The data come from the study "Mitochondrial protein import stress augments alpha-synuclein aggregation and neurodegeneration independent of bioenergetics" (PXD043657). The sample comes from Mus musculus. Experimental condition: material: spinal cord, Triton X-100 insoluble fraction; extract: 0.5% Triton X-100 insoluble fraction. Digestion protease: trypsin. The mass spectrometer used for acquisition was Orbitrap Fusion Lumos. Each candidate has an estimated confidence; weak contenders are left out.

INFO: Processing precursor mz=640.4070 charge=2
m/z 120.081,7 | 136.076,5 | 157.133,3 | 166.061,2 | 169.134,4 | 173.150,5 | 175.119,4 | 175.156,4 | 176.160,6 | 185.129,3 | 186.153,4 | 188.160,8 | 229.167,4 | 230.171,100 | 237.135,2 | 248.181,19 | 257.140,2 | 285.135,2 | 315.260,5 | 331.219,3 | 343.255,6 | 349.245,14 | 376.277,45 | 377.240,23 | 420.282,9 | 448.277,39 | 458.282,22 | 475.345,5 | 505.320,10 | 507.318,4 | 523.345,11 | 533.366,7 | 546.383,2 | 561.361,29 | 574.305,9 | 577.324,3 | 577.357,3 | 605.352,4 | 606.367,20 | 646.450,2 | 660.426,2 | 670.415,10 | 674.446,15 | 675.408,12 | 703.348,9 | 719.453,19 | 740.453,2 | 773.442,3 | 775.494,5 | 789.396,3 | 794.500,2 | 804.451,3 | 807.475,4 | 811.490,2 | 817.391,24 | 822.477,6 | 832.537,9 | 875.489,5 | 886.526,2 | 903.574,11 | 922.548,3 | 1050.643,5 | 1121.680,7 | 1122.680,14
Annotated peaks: 376.277: y1, 505.320: y2, 606.367: y3, 719.453: y4, 832.537: y5, 903.574: y6, 377.240: b1, 448.277: b2, 561.361: b3, 674.446: b4, 775.494: b5, 886.526: b6-H2O, 349.245: a1, 420.282: a2, 533.366: a3, 646.450: a4, 157.133: internal-AI-CO, 185.129: internal-AI, 120.081: immonium F, 230.171: intact tag
Candidate sequences:
1. [TMT6plex]-FAILTEK[TMT6plex] | 99%
Mods: a TMT 6/10/11-plex tag on the N-terminus and a TMT 6/10/11-plex tag on K7 | Cleavages seen: 6 of 6 | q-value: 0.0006 | Organism: Mus musculus | Neutral mass: 1278.799 Da | Residues the ladder does not order: none